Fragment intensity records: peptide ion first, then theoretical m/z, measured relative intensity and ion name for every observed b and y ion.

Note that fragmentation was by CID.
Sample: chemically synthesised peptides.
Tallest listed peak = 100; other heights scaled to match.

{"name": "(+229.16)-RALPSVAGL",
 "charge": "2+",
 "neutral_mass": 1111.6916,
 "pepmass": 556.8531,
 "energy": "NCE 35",
 "masses": [189.123,260.160,334.226,359.229,377.742,386.271,427.276,457.308,462.795,491.306,570.393,656.398,754.477,853.546,924.583,981.604],
 "heights": [7,4,4,1,20,6,45,6,100,76,22,3,10,30,17,8],
 "ann": ["y2","y3","b4^2","y4","b5^2","b1","b6^2","b2","b7^2","b8^2","b3","y7","b5","b6","b7","b8"]}

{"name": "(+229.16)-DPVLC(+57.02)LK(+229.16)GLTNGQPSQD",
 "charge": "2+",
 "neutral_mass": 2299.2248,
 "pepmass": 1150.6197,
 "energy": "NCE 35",
 "masses": [345.197,442.250,446.188,541.318,631.268,654.402,671.402,727.944,743.907,745.311,778.468,814.433,835.489,846.359,864.000,880.464,927.517,928.029,929.998,959.443,976.556,978.525,1016.464,1020.072,1084.101,1284.775,1341.797,1373.722,1454.880,1486.806,1555.928,1646.837,1669.971,1726.993,1759.921,1855.051,1956.042],
 "heights": [9,1,11,4,2,5,3,5,2,2,5,6,12,4,7,5,35,100,3,2,6,4,6,15,35,13,3,4,7,3,3,3,4,3,2,10,12],
 "ann": ["b1","b2","y4","b3","y6","b4","b8^2","b9^2","y12^2","y7","b10^2","b5","b11^2","y8","b12^2","y14^2","b6","b13^2","y15^2","y9","b14^2","y16^2","y10","b15^2","b16^2","b7","b8","y11","b9","y12","b10","y13","b11","b12","y14","b13","y16"]}

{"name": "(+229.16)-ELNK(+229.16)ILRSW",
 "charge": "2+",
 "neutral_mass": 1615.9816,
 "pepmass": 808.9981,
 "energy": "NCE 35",
 "masses": [359.213,448.230,472.297,516.332,528.845,561.314,573.353,585.387,586.340,629.895,663.437,674.398,706.953,943.598,1031.656,1056.682,1145.699,1169.766,1258.783,1412.899],
 "heights": [26,11,21,11,22,14,8,34,16,48,100,15,92,15,13,13,15,19,25,1],
 "ann": ["b1","y3","b2","y6^2","b5^2","y4","y7^2","b6^2","b3","y8^2","b7^2","y5","b8^2","b4","y6","b5","y7","b6","y8","b8"]}

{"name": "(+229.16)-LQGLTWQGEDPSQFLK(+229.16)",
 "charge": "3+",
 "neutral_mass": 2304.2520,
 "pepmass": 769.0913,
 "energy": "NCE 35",
 "masses": [343.254,376.276,474.789,489.360,532.303,625.335,636.428,641.418,689.364,742.466,851.519,928.545,948.572,1056.604,1063.599,1242.668,1357.695],
 "heights": [1,6,6,6,2,4,5,3,3,100,2,3,5,3,2,2,3],
 "ann": ["b1","y1","y6^2","y2","y7^2","y9^2","y3","b4","y10^2","b5","y5","b6","y6","b7","y7","b9","b10"]}

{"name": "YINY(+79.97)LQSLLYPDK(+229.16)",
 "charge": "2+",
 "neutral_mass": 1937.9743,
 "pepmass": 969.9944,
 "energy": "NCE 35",
 "masses": [376.276,489.297,491.303,588.355,634.227,653.384,747.311,751.419,774.899,831.921,864.503,875.370,888.463,962.402,977.587,1064.619,1075.486,1188.570,1192.677,1305.762,1351.633,1448.686,1548.791,1563.713],
 "heights": [24,3,3,100,4,3,7,87,1,4,47,17,5,4,7,16,22,32,11,4,39,2,1,4],
 "ann": ["y1","y6^2","y2","y3","b4","y9^2","b5","y4","y10^2","y11^2","y5","b6","y12^2","b7","y6","y7","b8","b9","y8","y9","b10","b11","y10","b12"]}

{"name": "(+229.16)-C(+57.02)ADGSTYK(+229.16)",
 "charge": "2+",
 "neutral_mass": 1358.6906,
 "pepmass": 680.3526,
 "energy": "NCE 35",
 "masses": [376.276,390.201,461.238,539.339,576.265,633.286,640.387,720.318,727.419,784.440,821.366,899.467,970.504,984.429],
 "heights": [14,14,9,10,100,9,14,5,5,95,5,13,18,5],
 "ann": ["y1","b1","b2","y2","b3","b4","y3","b5","y4","y5","b6","y6","y7","b7"]}

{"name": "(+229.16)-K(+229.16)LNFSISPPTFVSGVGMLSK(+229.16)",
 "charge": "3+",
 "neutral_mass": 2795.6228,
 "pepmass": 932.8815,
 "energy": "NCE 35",
 "masses": [376.276,407.781,463.308,481.315,504.291,524.831,576.392,581.373,587.428,624.889,627.360,673.416,700.512,707.432,721.942,726.410,764.454,772.466,774.937,814.555,818.453,846.000,863.522,874.995,895.534,918.511,920.544,939.050,961.624,967.561,992.045,1007.576,1017.095,1045.606,1048.656,1049.066,1105.608,1106.644,1111.126,1161.740,1167.668,1211.184,1248.772,1253.713,1354.760,1451.813,1543.925,1548.866,1635.898,1690.993],
 "heights": [14,3,16,3,2,13,12,15,3,32,2,6,2,12,4,2,39,14,100,4,13,16,9,4,45,6,19,4,3,16,2,35,25,23,7,3,2,11,9,18,20,5,59,5,2,8,1,9,4,2],
 "ann": ["y1","b3^2","y2","b4^2","y8^2","b5^2","y3","b6^2","b1","b7^2","y10^2","b8^2","b2","y4","b9^2","y12^2","y5","b10^2","y13^2","b3","y14^2","b11^2","y6","y15^2","b12^2","y16^2","y7","b13^2","b4","b14^2","y17^2","y8","b15^2","b16^2","b5","y18^2","y19^2","y9","b17^2","b6","b18^2","b19^2","b7","y10","y11","y12","b10","y13","y14","b11"]}

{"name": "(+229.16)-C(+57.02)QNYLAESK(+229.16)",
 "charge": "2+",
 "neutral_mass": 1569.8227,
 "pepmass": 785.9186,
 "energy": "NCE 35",
 "masses": [332.197,376.276,388.739,390.201,463.308,470.271,518.259,527.293,591.322,592.350,632.302,663.387,776.472,795.366,908.450,939.535,979.487,1053.578,1108.529,1181.636,1195.562],
 "heights": [2,34,1,28,100,1,20,1,5,43,54,86,85,50,71,38,46,42,86,26,21],
 "ann": ["y4^2","y1","y5^2","b1","y2","y6^2","b2","y7^2","y8^2","y3","b3","y4","y5","b4","b5","y6","b6","y7","b7","y8","b8"]}

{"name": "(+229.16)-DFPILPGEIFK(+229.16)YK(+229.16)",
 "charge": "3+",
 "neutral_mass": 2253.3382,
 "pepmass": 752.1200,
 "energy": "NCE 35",
 "masses": [345.197,376.276,448.802,492.266,522.336,539.339,578.878,589.318,643.400,671.910,702.402,720.437,776.979,815.486,833.521,858.510,882.047,896.597,940.042,955.581,969.561,1043.665,1098.603,1156.749,1211.687,1285.792,1342.813,1358.756,1439.866,1552.950],
 "heights": [35,22,9,38,15,21,40,6,3,6,28,100,31,54,6,32,53,10,10,44,1,16,15,6,6,6,1,3,24,1],
 "ann": ["b1","y1","y3^2","b2","y4^2","y2","y5^2","b3","y6^2","y7^2","b4","y8^2","y9^2","b5","y10^2","b11^2","y11^2","y3","b12^2","y12^2","b7","y4","b8","y5","b9","y6","y7","b10","y8","y9"]}

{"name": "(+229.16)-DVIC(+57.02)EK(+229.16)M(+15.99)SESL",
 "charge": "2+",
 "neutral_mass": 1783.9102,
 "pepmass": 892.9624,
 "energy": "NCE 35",
 "masses": [345.197,444.266,557.350,602.344,783.899,827.415,846.423,1228.575],
 "heights": [40,40,20,40,100,40,40,20],
 "ann": ["b1","b2","b3","b6^2","b9^2","b10^2","b5","y8"]}

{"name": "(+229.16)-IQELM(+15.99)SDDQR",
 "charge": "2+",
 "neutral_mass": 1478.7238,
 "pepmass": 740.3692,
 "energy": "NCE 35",
 "masses": [303.178,343.254,418.204,600.355,713.440,1062.534,1137.484,1177.561],
 "heights": [100,7,20,13,7,20,7,87],
 "ann": ["y2","b1","y3","b3","b4","b7","y9","b8"]}

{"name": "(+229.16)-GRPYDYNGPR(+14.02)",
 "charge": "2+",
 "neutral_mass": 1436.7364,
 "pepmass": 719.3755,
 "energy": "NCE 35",
 "masses": [286.187,287.192,343.209,409.722,443.293,457.252,491.253,540.346,548.275,576.283,576.785,620.315,625.312,703.409,735.342,818.436,981.499,995.458,1095.542,1151.559,1152.564,1249.616],
 "heights": [3,2,17,5,22,1,2,3,6,3,4,100,6,24,2,100,2,26,5,1,3,7],
 "ann": ["y2","b1","y3","b5^2","b2","y4","b6^2","b3","b7^2","y9^2","b8^2","y5","b9^2","b4","y6","b5","b6","y8","b7","y9","b8","b9"]}